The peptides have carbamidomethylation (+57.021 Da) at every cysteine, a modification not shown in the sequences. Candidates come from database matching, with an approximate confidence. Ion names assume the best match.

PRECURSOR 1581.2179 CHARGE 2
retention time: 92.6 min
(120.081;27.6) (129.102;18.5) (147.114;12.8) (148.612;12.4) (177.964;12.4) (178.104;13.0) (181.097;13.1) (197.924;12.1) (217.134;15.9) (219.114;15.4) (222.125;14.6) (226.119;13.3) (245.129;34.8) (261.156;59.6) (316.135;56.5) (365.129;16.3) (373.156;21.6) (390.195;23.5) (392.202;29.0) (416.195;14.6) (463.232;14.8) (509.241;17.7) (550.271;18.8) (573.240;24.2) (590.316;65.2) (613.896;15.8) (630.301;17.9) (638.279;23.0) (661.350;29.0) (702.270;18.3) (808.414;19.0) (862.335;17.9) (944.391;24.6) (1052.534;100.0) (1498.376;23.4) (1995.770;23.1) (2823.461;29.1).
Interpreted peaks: 120.081 = imm. F | 129.102 = y1-H2O | 147.114 = y1 | 261.156 = y2 | 365.129 = internal FGC | 373.156 = internal PAM[Oxidation]G | 390.195 = y3 | 463.232 = internal PFFA | 590.316 = y5 | 661.350 = y6 | 808.414 = y7 | 1052.534 = y9
Peptide candidates:
1. IAFGCPAM[Oxidation]GAEELEPDEFEPFFASIENK (90%)
Modifications: oxidation on M8
Calculated mass: 3160.4046 Da
Precursor error: +5.3 ppm
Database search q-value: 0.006
Residues whose order the peaks leave open: I1-E19, P20-F21, S24-I25

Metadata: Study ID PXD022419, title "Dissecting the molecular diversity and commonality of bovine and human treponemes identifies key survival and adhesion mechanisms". Conditions of this sample: organism: Treponema sp. T19; material: cell pellet. Protease: trypsin. Acquisition instrument: Q Exactive.